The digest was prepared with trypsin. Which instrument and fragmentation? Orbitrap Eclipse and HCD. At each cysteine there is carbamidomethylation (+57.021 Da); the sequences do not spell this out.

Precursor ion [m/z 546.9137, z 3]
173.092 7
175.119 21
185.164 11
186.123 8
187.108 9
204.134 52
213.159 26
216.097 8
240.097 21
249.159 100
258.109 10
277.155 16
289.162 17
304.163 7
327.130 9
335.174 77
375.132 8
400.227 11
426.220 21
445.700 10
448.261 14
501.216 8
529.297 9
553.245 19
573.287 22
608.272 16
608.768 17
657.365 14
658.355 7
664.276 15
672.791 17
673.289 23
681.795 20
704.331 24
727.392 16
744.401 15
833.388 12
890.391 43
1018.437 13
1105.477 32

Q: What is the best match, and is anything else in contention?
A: YIEQSQGEMFHNR - 99%

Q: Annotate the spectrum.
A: 175.119 [y1]; 216.097 [int QS]; 240.097 [int EQ-H2O]; 249.159 [a2]; 258.109 [int EQ]; 277.155 [b2]; 289.162 [y2]; 426.220 [y3]; 445.700 [y7^2]; 501.216 [y8-NH3^2]; 553.245 [y9^2]; 573.287 [y4]; 608.272 [y10-H2O^2]; 608.768 [y10-NH3^2]; 672.791 [y11-H2O^2]; 673.289 [y11-NH3^2]; 681.795 [y11^2]; 704.331 [y5]; 890.391 [y7]; 1105.477 [y9]

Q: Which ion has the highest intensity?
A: At m/z 249.159: a2, corresponding to the first 2 residues (YI), charge 1+, minus CO.